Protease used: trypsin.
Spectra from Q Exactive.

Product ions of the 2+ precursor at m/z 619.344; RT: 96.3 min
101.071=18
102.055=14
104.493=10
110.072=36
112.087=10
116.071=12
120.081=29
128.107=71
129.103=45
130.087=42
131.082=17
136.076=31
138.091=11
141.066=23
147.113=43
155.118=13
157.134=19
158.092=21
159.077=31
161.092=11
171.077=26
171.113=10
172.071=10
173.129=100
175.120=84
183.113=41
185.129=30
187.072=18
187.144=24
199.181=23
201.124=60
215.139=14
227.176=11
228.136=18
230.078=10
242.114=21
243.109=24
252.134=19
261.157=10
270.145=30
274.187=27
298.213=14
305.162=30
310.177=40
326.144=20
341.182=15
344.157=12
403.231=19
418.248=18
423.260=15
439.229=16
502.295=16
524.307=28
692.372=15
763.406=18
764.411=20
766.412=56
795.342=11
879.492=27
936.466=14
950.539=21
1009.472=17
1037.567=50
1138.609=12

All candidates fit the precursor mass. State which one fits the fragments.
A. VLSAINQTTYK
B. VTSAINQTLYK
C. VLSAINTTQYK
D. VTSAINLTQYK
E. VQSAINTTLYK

Choose B, VTSAINQTLYK.

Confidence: almost certain
Peak annotations: immonium Q 101.071, y1-18 129.103, y1-17 130.087, immonium Y 136.076, y1 147.113, a2 173.129, b2-18 183.113, b2 201.124, b3-18 270.145, y2 310.177, int NQT-18 326.144, b4-18 341.182, int NQT 344.157, y3 423.260, y4 524.307, y6 766.412, y7 879.492, y8 950.539, y9 1037.567, y10 1138.609